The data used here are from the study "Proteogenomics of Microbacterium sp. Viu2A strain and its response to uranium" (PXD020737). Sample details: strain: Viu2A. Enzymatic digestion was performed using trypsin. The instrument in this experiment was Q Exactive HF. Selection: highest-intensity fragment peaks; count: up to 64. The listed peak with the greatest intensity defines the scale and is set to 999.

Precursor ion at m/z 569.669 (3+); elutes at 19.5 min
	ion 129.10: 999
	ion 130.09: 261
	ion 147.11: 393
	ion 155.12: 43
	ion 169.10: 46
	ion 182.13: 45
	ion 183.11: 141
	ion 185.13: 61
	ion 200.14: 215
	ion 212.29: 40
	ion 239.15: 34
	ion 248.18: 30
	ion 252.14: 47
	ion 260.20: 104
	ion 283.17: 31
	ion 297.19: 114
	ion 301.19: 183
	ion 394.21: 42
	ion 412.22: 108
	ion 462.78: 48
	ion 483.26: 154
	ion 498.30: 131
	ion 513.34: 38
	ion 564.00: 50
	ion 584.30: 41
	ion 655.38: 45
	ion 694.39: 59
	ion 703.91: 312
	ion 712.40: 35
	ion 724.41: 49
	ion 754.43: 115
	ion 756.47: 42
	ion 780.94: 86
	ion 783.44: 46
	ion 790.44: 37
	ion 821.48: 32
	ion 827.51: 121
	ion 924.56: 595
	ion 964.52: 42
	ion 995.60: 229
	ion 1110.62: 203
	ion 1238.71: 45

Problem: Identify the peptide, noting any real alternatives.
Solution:
1. KATPAKDAPASRPGVLK | 99%

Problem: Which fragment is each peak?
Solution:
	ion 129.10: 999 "y1-H2O"
	ion 130.09: 261 "y1-NH3"
	ion 147.11: 393 "y1"
	ion 155.12: 43 "?"
	ion 169.10: 46 "internal PA"
	ion 182.13: 45 "b2-H2O"
	ion 183.11: 141 "b2-NH3"
	ion 185.13: 61 "?"
	ion 200.14: 215 "b2"
	ion 212.29: 40 "?"
	ion 239.15: 34 "?"
	ion 248.18: 30 "?"
	ion 252.14: 47 "?"
	ion 260.20: 104 "y2"
	ion 283.17: 31 "b3-H2O"
	ion 297.19: 114 "internal PAK"
	ion 301.19: 183 "b3"
	ion 394.21: 42 "?"
	ion 412.22: 108 "internal PAKD"
	ion 462.78: 48 "y9^2"
	ion 483.26: 154 "?"
	ion 498.30: 131 "y10^2"
	ion 513.34: 38 "y5"
	ion 564.00: 50 "prec-NH3^3"
	ion 584.30: 41 "?"
	ion 655.38: 45 "y13^2"
	ion 694.39: 59 "b7-H2O"
	ion 703.91: 312 "y14^2"
	ion 712.40: 35 "b7"
	ion 724.41: 49 "b15^2"
	ion 754.43: 115 "y15^2"
	ion 756.47: 42 "y7"
	ion 780.94: 86 "b16^2"
	ion 783.44: 46 "b8"
	ion 790.44: 37 "?"
	ion 821.48: 32 "?"
	ion 827.51: 121 "y8"
	ion 924.56: 595 "y9"
	ion 964.52: 42 "?"
	ion 995.60: 229 "y10"
	ion 1110.62: 203 "y11"
	ion 1238.71: 45 "y12"

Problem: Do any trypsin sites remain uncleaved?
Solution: n = 2; after K1 and K6.

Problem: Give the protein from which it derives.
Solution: 50S ribosomal protein L15 (rplO, A0ACD4B4E9, Microbacterium maritypicum), residues 55 to 71.

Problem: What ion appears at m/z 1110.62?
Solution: m/z 1110.62 is y11: the last 11 residues (DAPASRPGVLK), charge 1+.

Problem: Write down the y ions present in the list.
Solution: y1, y2, y5, y7, y8, y9, y10, y11, y12, y13, y14 and y15.